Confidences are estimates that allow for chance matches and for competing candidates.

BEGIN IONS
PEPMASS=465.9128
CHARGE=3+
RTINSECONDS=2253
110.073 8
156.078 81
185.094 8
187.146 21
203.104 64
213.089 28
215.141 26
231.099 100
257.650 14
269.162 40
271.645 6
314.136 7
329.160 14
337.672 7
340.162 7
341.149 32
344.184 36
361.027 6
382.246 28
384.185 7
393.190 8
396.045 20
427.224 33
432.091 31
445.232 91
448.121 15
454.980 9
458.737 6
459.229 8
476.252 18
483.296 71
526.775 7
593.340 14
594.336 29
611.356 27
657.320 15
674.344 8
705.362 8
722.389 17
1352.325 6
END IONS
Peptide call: TELTPDQQTLLH
Posterior probability: 99%
Other possibilities: none
Formula: C60H98N16O22
Calculated monoisotopic mass: 1394.7042 Da
Share of listed intensity explained: 78%
Bond coverage: 9 of 11
Protein: Bile acid receptor (NR1H4, Q96RI1)
Neutral mass: 1394.717 Da
Order not shown by the fragments: T1-E2, P5-D6
What each peak is:
| m/z | ion |
|---|---|
| 110.073 | immonium H |
| 156.078 | y1 |
| 187.146 | int. LT-CO |
| 203.104 | a2 |
| 213.089 | b2-H2O |
| 215.141 | int. LT |
| 231.099 | b2 |
| 269.162 | y2 |
| 314.136 | int. TPD |
| 341.149 | int. PDQ |
| 344.184 | b3 |
| 382.246 | y3 |
| 427.224 | b4-H2O |
| 445.232 | b4 |
| 476.252 | y8 2+ |
| 483.296 | y4 |
| 526.775 | y9 2+ |
| 593.340 | y5-H2O |
| 611.356 | y5 |
| 657.320 | b6 |
| 722.389 | y6-NH3 |

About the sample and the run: Species sampled: Homo sapiens. For these spectra the fragmentation method was HCD.